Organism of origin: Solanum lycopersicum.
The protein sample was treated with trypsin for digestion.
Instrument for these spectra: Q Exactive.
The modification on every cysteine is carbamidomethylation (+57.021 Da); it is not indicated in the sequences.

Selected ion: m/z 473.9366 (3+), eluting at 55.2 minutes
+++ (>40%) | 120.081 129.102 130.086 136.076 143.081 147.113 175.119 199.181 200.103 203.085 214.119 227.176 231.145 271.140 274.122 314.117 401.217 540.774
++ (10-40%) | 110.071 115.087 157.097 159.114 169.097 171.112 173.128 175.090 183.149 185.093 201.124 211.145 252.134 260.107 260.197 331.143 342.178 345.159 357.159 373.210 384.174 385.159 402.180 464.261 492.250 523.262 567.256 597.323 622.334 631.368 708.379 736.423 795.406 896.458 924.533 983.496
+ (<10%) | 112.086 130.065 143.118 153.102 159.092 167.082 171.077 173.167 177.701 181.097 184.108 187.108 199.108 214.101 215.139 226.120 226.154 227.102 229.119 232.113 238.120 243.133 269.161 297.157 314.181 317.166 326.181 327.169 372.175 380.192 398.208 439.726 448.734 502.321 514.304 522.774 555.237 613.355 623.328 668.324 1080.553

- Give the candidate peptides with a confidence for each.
  LILPSTSGHIPER
Assignment confidence: secure, 99%

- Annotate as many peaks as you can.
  {"a2": 199.181, "y1": 175.119, "y3": 401.217, "b2": 227.176, "y10^2+": 540.774, "y9": 983.496, "y7": 795.406, "y9^2+": 492.250, "y8": 896.458, "Imm-H": 110.071, "y11^2+": 597.323, "PSTSGH internal": 567.256, "y6": 708.379, "y7^2+": 398.208, "y5^2+": 326.181, "y10": 1080.553, "y8-H2O^2+": 439.726, "y8^2+": 448.734, "Imm-R-NH3": 112.086, "y4": 514.304}

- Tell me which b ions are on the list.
  b2.

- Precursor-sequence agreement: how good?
  A theoretical m/z of 473.9367 puts the error at -0.1 ppm.

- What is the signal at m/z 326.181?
  The peak at m/z 326.181 is y5^2+: the last 5 residues (HIPER), charge 2+.